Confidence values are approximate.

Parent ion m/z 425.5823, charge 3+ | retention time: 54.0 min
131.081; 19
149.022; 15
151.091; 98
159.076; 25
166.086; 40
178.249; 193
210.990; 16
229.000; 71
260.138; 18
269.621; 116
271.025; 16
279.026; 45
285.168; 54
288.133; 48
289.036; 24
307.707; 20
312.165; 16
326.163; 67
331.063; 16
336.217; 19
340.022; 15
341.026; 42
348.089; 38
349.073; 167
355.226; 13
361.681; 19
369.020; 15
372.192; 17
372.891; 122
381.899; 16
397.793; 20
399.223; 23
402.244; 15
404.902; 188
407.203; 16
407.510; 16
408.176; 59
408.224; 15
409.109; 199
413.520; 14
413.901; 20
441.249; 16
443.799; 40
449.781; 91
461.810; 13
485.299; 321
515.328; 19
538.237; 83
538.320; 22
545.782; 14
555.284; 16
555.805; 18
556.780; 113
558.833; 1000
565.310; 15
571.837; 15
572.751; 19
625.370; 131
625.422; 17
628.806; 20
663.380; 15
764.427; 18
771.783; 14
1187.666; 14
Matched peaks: 131.081 (a2); 159.076 (b2); 288.133 (b3-18); 336.217 (y5^2); 372.192 (b7-17^2); 372.891 (y9^3); 402.244 (y3); 449.781 (y7^2); 485.299 (y8^2); 515.328 (y4); 558.833 (y9^2)
Hits:
1. GTFANIRLLNR (99%)
Modified residues: none
Precursor mass error: -0.3 ppm
Intensity explained: 42%
Bond coverage: 6 of 10
Protein match: Cytoplasmic aconitate hydratase (ACO1, P21399)
Residues: 722-732
Organism: Homo sapiens
Precursor neutral mass: 1273.725 Da

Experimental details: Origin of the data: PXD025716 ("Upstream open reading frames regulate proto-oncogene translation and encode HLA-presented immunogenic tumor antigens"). The sample originates from Homo sapiens. The analysis was done without digesting the sample with a protease. The spectra were recorded with CID fragmentation.